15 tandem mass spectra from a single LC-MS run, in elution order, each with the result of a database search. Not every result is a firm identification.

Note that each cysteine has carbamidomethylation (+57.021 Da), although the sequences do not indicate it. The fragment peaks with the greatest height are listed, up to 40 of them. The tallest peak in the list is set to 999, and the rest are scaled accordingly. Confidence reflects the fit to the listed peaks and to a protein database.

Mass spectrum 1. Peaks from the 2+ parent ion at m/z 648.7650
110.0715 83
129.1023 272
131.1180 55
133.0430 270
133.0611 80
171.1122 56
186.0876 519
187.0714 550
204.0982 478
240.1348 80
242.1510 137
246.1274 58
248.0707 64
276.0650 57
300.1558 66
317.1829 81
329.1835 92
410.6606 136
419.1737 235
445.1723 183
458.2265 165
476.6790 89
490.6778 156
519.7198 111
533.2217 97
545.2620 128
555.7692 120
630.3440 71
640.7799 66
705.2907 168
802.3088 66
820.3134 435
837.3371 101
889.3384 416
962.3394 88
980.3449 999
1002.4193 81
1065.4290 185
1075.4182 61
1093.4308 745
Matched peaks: none made
Putative peptide: unknown

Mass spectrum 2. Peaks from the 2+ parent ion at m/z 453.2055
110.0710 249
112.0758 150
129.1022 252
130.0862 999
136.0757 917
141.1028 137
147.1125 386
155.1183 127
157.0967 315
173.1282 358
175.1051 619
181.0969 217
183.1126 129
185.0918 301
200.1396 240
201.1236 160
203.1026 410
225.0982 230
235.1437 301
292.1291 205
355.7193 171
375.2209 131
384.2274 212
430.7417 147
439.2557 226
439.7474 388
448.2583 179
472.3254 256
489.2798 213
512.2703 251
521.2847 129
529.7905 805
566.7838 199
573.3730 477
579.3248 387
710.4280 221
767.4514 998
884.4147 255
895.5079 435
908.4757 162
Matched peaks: none made
Putative peptide: no reliable match
Several fragments fit a peptide of similar m/z: TTVYQGHTALLR [z=3] - 203.1026: b2, 472.3254: y4, 573.3730: y5, 710.4280: y6, 767.4514: y7, 895.5079: y8

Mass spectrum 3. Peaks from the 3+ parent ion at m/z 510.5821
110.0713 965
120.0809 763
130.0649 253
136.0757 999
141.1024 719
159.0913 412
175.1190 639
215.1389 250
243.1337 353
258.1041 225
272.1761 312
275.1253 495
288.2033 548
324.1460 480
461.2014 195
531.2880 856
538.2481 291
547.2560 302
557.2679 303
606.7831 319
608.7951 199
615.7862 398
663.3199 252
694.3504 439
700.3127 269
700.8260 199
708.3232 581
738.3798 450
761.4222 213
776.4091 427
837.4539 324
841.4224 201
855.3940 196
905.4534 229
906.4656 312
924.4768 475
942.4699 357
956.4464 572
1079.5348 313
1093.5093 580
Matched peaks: none made
Putative peptide: no confident match

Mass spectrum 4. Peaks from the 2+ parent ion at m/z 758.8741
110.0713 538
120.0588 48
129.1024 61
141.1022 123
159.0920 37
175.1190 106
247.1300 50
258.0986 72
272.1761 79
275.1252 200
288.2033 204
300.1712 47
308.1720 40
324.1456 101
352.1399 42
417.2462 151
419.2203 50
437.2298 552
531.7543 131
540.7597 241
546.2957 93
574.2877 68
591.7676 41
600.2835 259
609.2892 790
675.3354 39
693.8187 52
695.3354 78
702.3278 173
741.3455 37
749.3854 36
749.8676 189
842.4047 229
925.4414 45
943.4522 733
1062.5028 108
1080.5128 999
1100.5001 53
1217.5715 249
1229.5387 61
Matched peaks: none made
Putative peptide: no reliable match

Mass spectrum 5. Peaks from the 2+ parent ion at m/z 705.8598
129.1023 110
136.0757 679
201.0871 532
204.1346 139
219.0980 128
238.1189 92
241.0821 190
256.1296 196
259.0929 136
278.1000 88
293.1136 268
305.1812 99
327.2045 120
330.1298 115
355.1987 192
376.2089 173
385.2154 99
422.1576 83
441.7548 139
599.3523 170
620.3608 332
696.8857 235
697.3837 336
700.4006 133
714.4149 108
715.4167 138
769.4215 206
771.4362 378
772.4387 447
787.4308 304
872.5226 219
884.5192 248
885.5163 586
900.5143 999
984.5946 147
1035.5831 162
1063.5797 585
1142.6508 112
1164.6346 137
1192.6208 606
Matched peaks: none made
Putative peptide: unidentified

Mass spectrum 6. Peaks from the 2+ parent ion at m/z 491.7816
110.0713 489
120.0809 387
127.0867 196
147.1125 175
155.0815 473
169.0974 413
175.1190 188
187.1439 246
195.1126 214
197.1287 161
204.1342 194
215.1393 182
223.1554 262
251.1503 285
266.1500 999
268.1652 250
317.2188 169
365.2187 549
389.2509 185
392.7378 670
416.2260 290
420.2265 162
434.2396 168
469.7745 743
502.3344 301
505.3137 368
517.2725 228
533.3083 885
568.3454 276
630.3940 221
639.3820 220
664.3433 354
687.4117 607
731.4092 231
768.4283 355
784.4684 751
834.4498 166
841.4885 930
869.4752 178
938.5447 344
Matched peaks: none made
Putative peptide: none found

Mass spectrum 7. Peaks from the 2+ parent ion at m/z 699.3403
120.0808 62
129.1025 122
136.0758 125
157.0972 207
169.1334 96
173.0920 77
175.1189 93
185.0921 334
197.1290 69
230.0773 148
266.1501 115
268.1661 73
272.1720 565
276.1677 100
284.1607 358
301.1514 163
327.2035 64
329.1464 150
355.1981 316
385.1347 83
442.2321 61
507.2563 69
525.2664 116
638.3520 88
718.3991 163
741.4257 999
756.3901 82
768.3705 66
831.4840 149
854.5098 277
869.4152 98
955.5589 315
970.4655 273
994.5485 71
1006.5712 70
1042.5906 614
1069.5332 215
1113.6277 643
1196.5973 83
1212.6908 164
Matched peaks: none made
Putative peptide: unassigned

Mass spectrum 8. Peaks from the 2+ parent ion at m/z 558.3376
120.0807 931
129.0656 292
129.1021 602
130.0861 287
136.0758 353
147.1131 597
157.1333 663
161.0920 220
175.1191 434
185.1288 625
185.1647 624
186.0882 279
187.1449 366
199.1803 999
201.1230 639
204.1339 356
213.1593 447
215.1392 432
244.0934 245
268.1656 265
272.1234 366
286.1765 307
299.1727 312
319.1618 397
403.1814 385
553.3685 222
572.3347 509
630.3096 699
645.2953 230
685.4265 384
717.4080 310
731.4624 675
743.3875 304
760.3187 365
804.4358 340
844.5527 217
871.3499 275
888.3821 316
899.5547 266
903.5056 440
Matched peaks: 147.1131: y1 +K, 731.4624: y7, 844.5527: y8 +L, 272.1234: b3 +GDV, 129.1021: y1-H2O, 130.0861: y1-NH3
Putative peptide: GDVLTIVAVTK
Confidence: 70%

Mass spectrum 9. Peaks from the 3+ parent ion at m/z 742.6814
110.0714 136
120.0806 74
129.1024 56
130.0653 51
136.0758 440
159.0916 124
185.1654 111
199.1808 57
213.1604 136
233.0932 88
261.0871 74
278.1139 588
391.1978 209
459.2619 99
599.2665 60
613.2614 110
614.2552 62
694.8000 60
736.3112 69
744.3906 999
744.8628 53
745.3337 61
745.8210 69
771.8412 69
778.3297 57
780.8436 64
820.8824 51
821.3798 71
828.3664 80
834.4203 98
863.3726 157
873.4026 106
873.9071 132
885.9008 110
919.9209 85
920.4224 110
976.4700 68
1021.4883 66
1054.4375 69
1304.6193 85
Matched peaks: none made
Putative peptide: not identified

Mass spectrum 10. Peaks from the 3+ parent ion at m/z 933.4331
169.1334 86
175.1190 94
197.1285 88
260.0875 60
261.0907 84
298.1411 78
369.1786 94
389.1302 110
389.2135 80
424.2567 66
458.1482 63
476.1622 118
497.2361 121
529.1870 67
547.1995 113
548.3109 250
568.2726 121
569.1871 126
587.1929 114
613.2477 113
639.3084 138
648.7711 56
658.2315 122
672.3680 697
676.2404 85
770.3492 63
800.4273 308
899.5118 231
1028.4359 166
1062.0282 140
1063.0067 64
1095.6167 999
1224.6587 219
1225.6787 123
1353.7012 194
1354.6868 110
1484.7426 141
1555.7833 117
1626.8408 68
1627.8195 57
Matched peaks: none made
Putative peptide: unknown

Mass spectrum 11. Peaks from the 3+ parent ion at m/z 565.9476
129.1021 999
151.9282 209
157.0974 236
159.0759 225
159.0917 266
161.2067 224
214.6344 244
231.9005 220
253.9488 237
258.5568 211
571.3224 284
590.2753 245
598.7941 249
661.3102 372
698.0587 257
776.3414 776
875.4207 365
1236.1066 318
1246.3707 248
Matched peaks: 590.2753: y5, 661.3102: y6 +A, 776.3414: y7 +D, 875.4207: y8 +V, 157.0974: b2 +GV, 129.1021: a2, 159.0759: SA internal
Putative peptide: GVSAIVYMVDAADQEK
Confidence: 90%
Cleavages seen: 5 of 15; Protein match: ADP-ribosylation factor-like protein 8A (Arl8a, Q8VEH3)

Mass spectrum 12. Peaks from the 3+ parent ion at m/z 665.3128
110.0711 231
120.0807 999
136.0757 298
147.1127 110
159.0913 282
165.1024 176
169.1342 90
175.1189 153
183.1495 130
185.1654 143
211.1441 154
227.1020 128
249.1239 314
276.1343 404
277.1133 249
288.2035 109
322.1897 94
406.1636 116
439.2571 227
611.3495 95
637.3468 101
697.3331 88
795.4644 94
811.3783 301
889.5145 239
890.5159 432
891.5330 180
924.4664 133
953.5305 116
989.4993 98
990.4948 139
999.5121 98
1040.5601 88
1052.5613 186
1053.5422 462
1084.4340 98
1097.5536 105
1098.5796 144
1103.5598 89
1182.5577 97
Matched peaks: none made
Putative peptide: unassigned

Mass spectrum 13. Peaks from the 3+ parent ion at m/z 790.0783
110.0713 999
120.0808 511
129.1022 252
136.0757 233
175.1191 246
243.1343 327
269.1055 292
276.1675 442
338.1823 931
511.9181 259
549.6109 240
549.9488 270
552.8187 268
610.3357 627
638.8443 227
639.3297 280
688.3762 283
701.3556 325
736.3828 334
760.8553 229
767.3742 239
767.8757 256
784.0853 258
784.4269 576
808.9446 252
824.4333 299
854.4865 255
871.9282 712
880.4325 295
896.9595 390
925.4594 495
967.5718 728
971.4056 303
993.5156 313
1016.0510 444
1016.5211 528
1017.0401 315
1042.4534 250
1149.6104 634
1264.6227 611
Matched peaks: none made
Putative peptide: no reliable match

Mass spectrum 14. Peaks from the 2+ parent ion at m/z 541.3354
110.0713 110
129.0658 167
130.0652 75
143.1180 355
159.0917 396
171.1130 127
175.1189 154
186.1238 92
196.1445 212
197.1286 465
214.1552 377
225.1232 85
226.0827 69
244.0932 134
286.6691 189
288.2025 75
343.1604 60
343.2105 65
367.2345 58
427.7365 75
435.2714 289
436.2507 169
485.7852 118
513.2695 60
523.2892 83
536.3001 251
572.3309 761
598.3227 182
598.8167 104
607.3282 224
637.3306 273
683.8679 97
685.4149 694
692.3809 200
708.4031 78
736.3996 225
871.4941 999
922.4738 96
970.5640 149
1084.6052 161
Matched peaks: none made
Putative peptide: not identified
Several fragments fit a peptide of similar m/z: QIGLENVWLHFIR [z=3] - 175.1189: y1, 288.2025: y2, 435.2714: y3, 572.3309: y4, 685.4149: y5, 871.4941: y6, 970.5640: y7, 1084.6052: y8

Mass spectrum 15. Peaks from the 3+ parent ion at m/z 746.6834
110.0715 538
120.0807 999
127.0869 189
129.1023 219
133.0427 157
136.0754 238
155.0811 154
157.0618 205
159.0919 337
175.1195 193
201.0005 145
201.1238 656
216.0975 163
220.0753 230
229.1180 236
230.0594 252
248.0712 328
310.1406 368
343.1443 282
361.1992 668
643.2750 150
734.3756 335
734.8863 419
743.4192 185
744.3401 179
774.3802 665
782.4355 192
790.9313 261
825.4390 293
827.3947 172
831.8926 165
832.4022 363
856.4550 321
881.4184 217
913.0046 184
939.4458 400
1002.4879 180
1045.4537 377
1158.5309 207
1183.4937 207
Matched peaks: 175.1195: y1 +R, 361.1992: y2 +W, 1002.4879: y7, 774.3802: y12(2+), 831.8926: y13(2+) +D, 939.4458: y15(2+) +SQ, 248.0712: b2 +CS, 230.0594: b2-H2O, 343.1443: b3-H2O, 133.0427: a1, 220.0753: a2, 201.1238: SI internal, 216.0975: SQ internal, 229.1180: LD internal, 110.0715: H immonium, 120.0807: F immonium, 159.0919: W immonium
Putative peptide: CSISQDPFTSLHEFLDWR
Confidence: 90%
Cleavages seen: 7 of 17; Protein match: Disintegrin and metalloproteinase domain-containing protein 12 (Adam12, Q61824)

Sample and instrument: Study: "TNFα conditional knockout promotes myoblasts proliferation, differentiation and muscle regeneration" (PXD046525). The material is from Mus musculus. Experimental condition: material: primary myoblasts; genotype: floxed control (Tnf flox); time: 2 days differentiation; extract: cytoplasmic protein fraction. Digestion enzyme: trypsin. Instrument = Orbitrap Exploris 480; fragmentation = HCD.